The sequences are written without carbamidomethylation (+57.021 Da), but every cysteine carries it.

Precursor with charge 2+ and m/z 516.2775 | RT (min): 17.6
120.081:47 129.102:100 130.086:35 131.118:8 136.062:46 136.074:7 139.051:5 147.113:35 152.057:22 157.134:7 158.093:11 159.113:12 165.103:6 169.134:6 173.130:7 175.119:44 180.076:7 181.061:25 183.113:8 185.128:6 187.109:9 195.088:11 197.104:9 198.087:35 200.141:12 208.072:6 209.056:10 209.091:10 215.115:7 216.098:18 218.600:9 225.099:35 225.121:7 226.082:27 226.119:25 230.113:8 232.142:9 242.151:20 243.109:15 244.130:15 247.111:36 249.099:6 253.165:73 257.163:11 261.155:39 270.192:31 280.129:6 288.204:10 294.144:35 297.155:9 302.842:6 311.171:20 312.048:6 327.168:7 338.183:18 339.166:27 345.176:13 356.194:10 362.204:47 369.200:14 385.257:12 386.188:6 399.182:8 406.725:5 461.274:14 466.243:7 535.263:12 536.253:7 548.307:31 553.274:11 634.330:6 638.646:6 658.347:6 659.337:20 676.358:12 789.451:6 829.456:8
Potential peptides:
1. QNLQSVTNK [0.99]
Mods: none; Error: -0.3 ppm; Bond coverage: 7 of 8
Peak identities: 129.102 y1-18, 130.086 y1-17, 147.113 y1, 215.115 a2, 225.099 b2-18, 226.082 b2-17, 243.109 b2, 244.130 y2-17, 261.155 y2, 338.183 b3-18, 339.166 b3-17, 345.176 y3-17, 356.194 b3, 362.204 y3, 461.274 y4, 466.243 b4-18, 548.307 y5, 553.274 b5-18, 658.347 y6-18, 659.337 y6-17, 676.358 y6, 789.451 y7

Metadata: Species in the dataset: Candida albicans and Proteus mirabilis HI4320. Digest: trypsin. Instrument used: Q Exactive HF.